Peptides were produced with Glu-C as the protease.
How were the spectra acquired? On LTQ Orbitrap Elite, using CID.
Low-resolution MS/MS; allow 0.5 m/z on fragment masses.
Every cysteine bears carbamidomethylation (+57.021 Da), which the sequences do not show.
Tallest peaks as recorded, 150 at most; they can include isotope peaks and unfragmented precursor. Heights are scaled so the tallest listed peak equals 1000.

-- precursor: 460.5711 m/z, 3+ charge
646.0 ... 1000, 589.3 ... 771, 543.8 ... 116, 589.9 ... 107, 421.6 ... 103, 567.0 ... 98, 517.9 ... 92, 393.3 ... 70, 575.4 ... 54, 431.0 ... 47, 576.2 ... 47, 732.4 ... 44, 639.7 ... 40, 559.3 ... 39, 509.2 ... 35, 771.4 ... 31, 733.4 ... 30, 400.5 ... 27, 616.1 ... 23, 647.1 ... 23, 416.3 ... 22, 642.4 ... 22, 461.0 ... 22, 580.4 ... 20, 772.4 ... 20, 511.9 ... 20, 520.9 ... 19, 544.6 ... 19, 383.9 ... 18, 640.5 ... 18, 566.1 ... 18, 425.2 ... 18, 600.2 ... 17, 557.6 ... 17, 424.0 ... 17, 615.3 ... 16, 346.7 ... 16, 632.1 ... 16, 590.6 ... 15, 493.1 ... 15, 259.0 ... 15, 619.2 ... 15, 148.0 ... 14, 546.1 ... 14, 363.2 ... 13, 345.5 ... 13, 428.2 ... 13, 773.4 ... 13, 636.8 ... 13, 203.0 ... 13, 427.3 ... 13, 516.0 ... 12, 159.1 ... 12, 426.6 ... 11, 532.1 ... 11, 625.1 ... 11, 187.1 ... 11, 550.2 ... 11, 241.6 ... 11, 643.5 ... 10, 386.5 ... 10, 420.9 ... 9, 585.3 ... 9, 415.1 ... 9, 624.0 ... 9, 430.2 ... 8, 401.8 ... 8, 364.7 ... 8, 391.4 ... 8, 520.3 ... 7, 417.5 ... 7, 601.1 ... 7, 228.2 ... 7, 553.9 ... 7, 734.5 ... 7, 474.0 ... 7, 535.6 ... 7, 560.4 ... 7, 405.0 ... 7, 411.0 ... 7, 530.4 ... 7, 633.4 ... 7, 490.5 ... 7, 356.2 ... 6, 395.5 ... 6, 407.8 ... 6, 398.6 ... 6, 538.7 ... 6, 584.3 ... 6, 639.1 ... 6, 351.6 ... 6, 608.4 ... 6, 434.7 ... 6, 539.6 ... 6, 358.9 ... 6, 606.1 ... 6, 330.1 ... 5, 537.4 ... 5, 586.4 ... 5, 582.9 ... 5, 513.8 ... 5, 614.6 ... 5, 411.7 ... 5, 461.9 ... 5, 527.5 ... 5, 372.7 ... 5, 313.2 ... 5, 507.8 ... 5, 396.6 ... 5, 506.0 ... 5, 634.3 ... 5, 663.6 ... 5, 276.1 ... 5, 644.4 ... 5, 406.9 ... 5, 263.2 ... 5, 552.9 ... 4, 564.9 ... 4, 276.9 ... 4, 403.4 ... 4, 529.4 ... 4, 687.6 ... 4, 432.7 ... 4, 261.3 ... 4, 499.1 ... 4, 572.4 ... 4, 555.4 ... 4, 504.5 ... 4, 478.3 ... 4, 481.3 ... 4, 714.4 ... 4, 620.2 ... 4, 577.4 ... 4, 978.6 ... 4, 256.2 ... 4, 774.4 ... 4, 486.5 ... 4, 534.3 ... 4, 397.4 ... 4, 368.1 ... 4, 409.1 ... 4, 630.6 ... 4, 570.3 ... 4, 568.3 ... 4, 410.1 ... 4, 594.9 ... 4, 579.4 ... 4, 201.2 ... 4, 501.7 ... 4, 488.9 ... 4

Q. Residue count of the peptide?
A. Residues: 13.

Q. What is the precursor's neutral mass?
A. Subtract 1.00728 from the m/z and multiply the result by 3: 1378.691 Da.

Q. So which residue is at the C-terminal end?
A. A = alanine.

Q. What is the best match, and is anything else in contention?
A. SPKFVKSGDACIA, 99%

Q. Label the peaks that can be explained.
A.
b10^2+: 509.2
b5: 559.3
b5 isotope: 560.4
b11-18^2+: 580.4
b11^2+: 589.3
b12^2+: 646.0

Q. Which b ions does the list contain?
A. b5, b10, b11 and b12.

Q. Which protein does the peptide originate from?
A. Elongation factor 1-alpha-A (tef101, P0CT53), residues 388 to 400; number of other genes with the same peptide: 1.